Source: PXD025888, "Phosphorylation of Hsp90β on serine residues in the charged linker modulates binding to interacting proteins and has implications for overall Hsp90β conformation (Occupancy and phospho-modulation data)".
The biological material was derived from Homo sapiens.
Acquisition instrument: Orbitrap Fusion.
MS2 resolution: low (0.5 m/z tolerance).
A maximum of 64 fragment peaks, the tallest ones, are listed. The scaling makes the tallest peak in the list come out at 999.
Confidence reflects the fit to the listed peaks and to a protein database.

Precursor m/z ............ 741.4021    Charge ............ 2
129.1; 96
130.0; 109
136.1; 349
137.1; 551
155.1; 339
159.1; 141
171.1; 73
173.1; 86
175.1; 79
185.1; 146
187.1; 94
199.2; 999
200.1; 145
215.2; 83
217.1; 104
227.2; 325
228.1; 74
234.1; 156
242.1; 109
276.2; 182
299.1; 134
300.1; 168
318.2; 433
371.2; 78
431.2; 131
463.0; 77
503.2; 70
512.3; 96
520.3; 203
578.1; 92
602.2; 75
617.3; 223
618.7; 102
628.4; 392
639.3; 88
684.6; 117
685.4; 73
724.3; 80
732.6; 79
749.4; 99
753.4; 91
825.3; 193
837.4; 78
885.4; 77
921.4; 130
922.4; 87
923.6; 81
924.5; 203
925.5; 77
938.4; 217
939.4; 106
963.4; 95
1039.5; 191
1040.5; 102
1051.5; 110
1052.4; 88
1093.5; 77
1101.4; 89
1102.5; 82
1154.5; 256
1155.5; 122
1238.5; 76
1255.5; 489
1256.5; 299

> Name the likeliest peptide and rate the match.
LLTDDGNK(+8)WLYK(+8) 0.99

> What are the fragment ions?
mz,ion
136.1,Y immonium
137.1,y1-H2O
155.1,y1
159.1,W immonium
199.2,a2
227.2,b2
300.1,y2-H2O or a3
318.2,y2
431.2,y3
463.0,y7²⁺
520.3,y8²⁺
617.3,y4
628.4,y10²⁺
753.4,y5
837.4,a8
924.5,y7
925.5,y7+i
1039.5,y8
1040.5,y8+i
1051.5,b9
1052.4,b9+i
1154.5,y9
1155.5,y9+i
1238.5,y10-NH3
1255.5,y10
1256.5,y10+i

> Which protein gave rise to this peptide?
26S proteasome non-ATPase regulatory subunit 2 (PSMD2, Q13200), residues 390 to 401.